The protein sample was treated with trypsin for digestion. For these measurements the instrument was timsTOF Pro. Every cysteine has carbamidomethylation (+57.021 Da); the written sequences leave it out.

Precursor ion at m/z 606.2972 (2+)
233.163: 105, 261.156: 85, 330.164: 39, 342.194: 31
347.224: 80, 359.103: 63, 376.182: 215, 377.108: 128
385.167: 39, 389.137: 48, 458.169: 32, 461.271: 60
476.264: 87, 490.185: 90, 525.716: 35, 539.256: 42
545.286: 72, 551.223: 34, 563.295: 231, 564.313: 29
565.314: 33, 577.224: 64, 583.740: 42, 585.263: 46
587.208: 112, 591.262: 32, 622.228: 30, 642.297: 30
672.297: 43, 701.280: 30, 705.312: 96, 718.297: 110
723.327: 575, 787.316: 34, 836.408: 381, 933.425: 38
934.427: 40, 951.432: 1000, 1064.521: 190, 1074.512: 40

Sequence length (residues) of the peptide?
10 residues in total.

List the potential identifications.
* FLDICSELSK: 0.99

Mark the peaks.
347.224	y3
476.264	y4
563.295	y5
723.327	y6
836.408	y7
951.432	y8
1064.521	y9
261.156	b2
376.182	b3
545.286	y5-H2O
705.312	y6-H2O
933.425	y8-H2O
233.163	a2
330.164	internal SEL
377.108	internal CSE
934.427	y8-H2O 13C

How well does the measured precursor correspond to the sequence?
The calculated m/z is 606.3025, so the error is -8.7 ppm.

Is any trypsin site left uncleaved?
No site was missed.

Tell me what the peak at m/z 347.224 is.
Identity of m/z 347.224: y3 - the last 3 residues (LSK), charge 1+.